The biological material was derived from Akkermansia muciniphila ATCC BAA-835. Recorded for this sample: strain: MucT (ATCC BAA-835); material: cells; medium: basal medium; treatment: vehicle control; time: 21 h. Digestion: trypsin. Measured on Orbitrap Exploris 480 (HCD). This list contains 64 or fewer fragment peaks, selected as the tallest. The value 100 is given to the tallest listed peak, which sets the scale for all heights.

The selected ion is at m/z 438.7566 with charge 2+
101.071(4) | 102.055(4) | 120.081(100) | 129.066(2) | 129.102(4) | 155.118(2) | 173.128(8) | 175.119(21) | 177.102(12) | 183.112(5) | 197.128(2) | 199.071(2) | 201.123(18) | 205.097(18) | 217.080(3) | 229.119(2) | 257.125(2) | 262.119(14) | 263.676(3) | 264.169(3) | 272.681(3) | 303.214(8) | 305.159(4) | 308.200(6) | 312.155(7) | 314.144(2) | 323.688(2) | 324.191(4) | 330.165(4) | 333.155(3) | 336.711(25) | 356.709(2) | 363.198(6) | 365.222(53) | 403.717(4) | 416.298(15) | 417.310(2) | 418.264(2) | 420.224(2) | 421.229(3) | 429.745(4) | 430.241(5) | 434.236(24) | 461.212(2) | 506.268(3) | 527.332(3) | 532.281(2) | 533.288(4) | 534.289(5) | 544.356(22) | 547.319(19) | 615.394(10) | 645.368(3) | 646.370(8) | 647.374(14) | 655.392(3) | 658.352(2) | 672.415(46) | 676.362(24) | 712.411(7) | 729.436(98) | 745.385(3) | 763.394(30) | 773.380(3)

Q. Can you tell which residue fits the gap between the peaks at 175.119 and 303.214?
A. Taking the difference yields 128.095, in agreement with lysine (K), residue mass 128.095.

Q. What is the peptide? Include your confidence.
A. FGGAQLKR, probability 0.99

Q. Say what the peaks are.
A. 101.071 Q immonium, 120.081 F immonium, 129.066 internal GA, 175.119 y1, 177.102 a2, 205.097 b2, 257.125 internal GAQ, 262.119 b3, 264.169 y4-NH3++, 272.681 y4++, 303.214 y2, 305.159 a4, 308.200 y5++, 314.144 internal GGAQ, 333.155 b4, 336.711 y6++, 356.709 y7-NH3++, 365.222 y7++, 416.298 y3, 430.241 precursor-NH3++, 461.212 b5, 527.332 y4-NH3, 544.356 y4, 615.394 y5, 655.392 y6-NH3, 672.415 y6, 712.411 y7-NH3, 729.436 y7

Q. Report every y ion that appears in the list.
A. y1, y2, y3, y4, y5, y6 and y7.

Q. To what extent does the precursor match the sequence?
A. m/z calculated: 438.7561. Resulting error: +1.0 ppm.

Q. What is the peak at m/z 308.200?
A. The m/z 308.200 peak is y5++, meaning the last 5 residues (AQLKR), charge 2+.

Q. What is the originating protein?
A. succinate dehydrogenase (Amuc_0985, B2UQS9), residues 155 to 162.